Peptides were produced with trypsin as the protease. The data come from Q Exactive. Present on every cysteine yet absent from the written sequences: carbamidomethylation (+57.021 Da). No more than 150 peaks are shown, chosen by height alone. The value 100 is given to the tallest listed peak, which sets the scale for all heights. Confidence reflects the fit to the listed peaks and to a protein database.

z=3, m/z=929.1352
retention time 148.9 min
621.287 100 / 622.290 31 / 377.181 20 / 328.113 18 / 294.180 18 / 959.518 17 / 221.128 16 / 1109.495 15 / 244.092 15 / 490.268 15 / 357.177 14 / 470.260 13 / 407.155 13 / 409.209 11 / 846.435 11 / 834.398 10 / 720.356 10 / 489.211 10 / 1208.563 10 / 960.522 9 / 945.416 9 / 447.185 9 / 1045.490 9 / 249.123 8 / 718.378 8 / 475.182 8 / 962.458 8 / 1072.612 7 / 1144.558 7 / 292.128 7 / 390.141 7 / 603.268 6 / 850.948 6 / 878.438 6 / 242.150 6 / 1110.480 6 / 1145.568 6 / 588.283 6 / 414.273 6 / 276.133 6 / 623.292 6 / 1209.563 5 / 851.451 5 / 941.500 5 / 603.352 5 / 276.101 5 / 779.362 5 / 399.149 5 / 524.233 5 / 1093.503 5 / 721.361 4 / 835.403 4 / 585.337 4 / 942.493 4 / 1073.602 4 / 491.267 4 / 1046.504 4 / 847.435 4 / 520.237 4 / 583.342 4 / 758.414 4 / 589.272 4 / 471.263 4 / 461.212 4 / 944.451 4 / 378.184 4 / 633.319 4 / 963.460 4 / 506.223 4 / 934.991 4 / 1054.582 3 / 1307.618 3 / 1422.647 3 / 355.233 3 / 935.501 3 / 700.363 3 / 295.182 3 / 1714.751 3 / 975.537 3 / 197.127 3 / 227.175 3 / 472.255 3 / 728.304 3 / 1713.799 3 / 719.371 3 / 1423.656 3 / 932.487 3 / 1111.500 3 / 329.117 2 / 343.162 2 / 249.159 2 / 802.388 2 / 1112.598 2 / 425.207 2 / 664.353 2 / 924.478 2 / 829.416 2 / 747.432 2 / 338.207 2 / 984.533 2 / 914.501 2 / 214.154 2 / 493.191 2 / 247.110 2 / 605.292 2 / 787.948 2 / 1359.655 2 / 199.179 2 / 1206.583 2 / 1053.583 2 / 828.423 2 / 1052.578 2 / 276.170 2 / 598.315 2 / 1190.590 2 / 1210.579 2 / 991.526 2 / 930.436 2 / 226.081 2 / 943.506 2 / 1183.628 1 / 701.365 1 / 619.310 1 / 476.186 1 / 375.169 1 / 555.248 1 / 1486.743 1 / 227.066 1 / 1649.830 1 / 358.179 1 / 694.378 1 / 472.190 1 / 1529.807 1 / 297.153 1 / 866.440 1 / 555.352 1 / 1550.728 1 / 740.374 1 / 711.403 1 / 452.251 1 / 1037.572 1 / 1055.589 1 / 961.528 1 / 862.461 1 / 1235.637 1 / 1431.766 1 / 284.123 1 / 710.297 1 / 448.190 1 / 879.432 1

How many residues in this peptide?
Peptide length = 23 residues.

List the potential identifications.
{"TFQLLDQIIYQDVVM[Oxidation]QNVPDDFK": "90%"}

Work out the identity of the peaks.
294.18 [y2] | 409.21 [y3] | 524.23 [y4] | 621.29 [y5] | 720.36 [y6] | 834.40 [y7] | 962.46 [y8] | 1109.50 [y9] | 555.25 [y9^2] | 1208.56 [y10] | 1307.62 [y11] | 1422.65 [y12] | 1550.73 [y13] | 1713.80 [y14] | 249.12 [b2] | 377.18 [b3] | 490.27 [b4] | 603.35 [b5] | 718.38 [b6] | 846.44 [b7] | 959.52 [b8] | 1072.61 [b9] | 276.17 [y2-H2O] | 506.22 [y4-H2O] | 603.27 [y5-H2O] | 944.45 [y8-H2O] | 945.42 [y8-NH3] | 1045.49 [y9-CH4SO] | 1144.56 [y10-CH4SO] | 472.26 [b4-H2O] | 585.34 [b5-H2O] | 700.36 [b6-H2O] | 828.42 [b7-H2O] | 829.42 [b7-NH3] | 941.50 [b8-H2O] | 1054.58 [b9-H2O] | 221.13 [a2] | 197.13 [internal VP] | 199.18 [internal LL-CO] | 214.15 [internal QL-CO] | 227.18 [internal LL] | 242.15 [internal QL] | 244.09 [internal DQ] | 247.11 [internal VM[Oxidation]] | 276.10 [internal M[Oxidation]Q] | 276.13 [internal FQ] | 292.13 [internal YQ] | 328.11 [internal PDD] | 343.16 [internal QDV] | 355.23 [internal QLL] | 357.18 [internal LDQ] | 375.17 [internal VM[Oxidation]Q] | 390.14 [internal M[Oxidation]QN] | 407.16 [internal YQD] | 470.26 [internal QLLD] | 475.18 [internal PDDF] | 489.21 [internal VM[Oxidation]QN] | 520.24 [internal IYQD] | 295.18 [y2 iso1] | 329.12 [internal PDD iso1] | 358.18 [internal LDQ iso1] | 378.18 [b3 iso1] | 471.26 [internal QLLD iso1] | 476.19 [internal PDDF iso1] | 491.27 [b4 iso1] | 622.29 [y5 iso1] | 623.29 [y5 iso2] | 701.37 [b6-H2O iso1] | 721.36 [y6 iso1] | 835.40 [y7 iso1] | 847.44 [b7 iso1] | 960.52 [b8 iso1] | 961.53 [b8 iso2] | 963.46 [y8 iso1] | 1055.59 [b9-H2O iso1] | 1145.57 [y10-CH4SO iso1] | 1209.56 [y10 iso1] | 1423.66 [y12 iso1]

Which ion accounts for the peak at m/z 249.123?
What appears at m/z 249.123 is b2, namely the first 2 residues (TF), charge 1+.